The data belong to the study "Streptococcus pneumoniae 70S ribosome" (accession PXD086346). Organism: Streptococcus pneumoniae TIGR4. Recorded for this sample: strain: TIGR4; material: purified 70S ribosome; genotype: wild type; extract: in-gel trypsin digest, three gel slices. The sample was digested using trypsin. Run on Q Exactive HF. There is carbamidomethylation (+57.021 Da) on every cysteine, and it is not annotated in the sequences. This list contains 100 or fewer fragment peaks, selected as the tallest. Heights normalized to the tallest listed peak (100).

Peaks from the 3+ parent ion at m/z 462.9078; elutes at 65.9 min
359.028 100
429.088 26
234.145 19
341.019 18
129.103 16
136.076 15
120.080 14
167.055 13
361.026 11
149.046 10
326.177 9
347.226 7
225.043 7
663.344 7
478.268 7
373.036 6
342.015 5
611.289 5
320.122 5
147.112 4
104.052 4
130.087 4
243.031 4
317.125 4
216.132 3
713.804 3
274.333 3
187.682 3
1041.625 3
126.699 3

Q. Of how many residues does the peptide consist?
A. The peptide has 12 residues.

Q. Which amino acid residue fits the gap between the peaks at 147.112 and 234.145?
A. gap=87.033; residue=serine (S); residue mass=87.032

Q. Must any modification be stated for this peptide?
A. Negative.

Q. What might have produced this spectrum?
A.
#1 YKDGFLNAMISK | almost certain

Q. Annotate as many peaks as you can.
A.
147.11 y1
234.15 y2
347.23 y3
478.27 y4
663.34 y6
611.29 b5
129.10 y1-H2O
130.09 y1-NH3
216.13 y2-H2O
317.13 NAM internal
320.12 DGF internal
104.05 immonium M
120.08 immonium F
136.08 immonium Y

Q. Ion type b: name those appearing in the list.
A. b5.

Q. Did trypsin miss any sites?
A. Missed sites: 1, after K2.